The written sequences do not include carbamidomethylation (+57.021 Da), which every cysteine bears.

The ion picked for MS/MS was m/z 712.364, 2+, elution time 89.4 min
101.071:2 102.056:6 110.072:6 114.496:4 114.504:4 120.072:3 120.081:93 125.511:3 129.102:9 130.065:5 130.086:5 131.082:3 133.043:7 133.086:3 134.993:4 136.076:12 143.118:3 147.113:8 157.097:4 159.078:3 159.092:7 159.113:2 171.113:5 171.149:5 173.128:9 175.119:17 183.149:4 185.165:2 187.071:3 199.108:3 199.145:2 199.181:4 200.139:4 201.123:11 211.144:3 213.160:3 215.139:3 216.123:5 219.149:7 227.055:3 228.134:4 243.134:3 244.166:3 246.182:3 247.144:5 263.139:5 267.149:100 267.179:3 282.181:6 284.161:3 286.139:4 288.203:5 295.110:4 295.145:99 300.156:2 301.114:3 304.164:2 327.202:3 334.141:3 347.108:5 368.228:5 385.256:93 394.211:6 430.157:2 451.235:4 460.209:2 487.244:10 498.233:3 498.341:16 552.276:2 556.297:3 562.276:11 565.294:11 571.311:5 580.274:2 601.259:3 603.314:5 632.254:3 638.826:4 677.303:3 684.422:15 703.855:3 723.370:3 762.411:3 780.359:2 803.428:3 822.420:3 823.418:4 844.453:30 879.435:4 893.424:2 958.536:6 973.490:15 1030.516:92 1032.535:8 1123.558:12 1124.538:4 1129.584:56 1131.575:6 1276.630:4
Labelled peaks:
ion	m/z
a2	267.149
b2	295.145
y3	385.256
immonium F	120.081
y8	1030.516
y9	1129.584
y6	844.453
y1	175.119
y4	498.341
y7	973.490
y5	684.422
y9 2+	565.294
y7 2+	487.244
internal VG-CO	129.102
internal FV-CO	219.149
immonium W	159.092
immonium C(cam)	133.043
b3	394.211
immonium E	102.056
y3-NH3	368.228
y2	288.203
internal FV	247.144
internal VGE	286.139
internal VG	157.097
internal IP-CO	183.149
b4	451.235
y10 2+	638.826
precursor-NH3 2+	703.855
internal GE-CO	159.078
y9-H2O 2+	556.297
internal IP	211.144
internal GE	187.071
b5	580.274
internal FVG	304.164
Best candidate: FFVGECWIPLR, 0.99
Molecular formula: C69H98N16O15S
Calculated mass: 1422.7118 Da
Explained intensity: 73%
Cleavages seen: 10 of 10
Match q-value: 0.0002
Residues the ladder does not order: none

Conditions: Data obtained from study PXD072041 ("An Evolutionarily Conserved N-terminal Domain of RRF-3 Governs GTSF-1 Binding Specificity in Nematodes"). The study covers Caenorhabditis briggsae and Pristionchus pacificus. Digest: trypsin. Instrument = Q Exactive Plus; fragmentation = HCD.